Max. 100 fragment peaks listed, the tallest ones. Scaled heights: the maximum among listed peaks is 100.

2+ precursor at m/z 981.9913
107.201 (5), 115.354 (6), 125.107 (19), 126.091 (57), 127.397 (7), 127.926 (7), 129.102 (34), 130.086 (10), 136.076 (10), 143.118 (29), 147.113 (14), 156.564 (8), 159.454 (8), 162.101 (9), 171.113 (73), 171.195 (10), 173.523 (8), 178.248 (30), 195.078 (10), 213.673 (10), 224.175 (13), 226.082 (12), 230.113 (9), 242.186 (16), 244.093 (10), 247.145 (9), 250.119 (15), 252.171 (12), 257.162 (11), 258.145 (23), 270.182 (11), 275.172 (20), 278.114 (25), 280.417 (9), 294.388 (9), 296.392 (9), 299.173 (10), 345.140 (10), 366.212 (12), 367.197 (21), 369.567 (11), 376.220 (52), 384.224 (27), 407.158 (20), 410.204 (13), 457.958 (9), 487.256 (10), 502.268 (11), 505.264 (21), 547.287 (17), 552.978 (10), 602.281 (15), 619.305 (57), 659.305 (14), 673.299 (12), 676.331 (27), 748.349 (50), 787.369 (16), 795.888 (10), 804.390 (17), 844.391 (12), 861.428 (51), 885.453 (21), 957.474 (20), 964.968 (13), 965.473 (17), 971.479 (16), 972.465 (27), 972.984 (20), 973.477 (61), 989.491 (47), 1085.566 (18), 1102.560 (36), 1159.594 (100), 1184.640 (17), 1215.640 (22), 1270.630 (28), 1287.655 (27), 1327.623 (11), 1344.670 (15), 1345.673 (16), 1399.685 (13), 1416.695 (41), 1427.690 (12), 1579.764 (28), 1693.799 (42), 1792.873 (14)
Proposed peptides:
* (ac)-KVNYEQGIQLENETQK	90%
PTMs: acetylation on the N-terminus; Calculated monoisotopic mass: 1961.9694 Da; Share of listed intensity explained: 75%; Bonds covered: 14 of 15; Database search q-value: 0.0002
What each peak is: 129.102 y1-H2O, 130.086 y1-NH3, 136.076 imm(Y), 143.118 a1, 147.113 y1, 171.113 b1, 226.082 int(EN-H2O), 230.113 int(TQ), 242.186 a2, 244.093 int(EN), 250.119 int(NY-CO), 252.171 b2-H2O, 257.162 y2-H2O, 258.145 y2-NH3, 270.182 b2, 275.172 y2, 278.114 int(NY), 299.173 int(QGI), 345.140 int(NET), 366.212 b3-H2O, 367.197 b3-NH3, 376.220 y3, 384.224 b3, 407.158 int(NYE), 487.256 y4-H2O, 505.264 y4, 547.287 b4, 602.281 y5-NH3, 619.305 y5, 659.305 b5-NH3, 676.331 b5, 748.349 y6, 787.369 b6-NH3, 804.390 b6, 844.391 b7-NH3, 861.428 y7, 957.474 b8-NH3, 971.479 y8-H2O, 972.465 y8-NH3, 972.984 precursor-H2O^2, 973.477 precursor-NH3^2, 989.491 y8, 1102.560 b9, 1159.594 y10, 1215.640 b10, 1270.630 y11-NH3, 1287.655 y11, 1344.670 b11, 1345.673 b11+i, 1416.695 y12, 1579.764 y13, 1693.799 y14, 1792.873 y15

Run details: Organism of origin: Prevotella intermedia ATCC 25611 = DSM 20706. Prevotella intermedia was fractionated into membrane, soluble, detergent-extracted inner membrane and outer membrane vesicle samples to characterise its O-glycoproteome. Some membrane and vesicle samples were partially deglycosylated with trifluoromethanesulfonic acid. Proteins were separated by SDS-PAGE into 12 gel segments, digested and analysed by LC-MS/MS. Recorded for this sample: strain: ATCC 25611. Digest: trypsin. Measured on Orbitrap Fusion Lumos.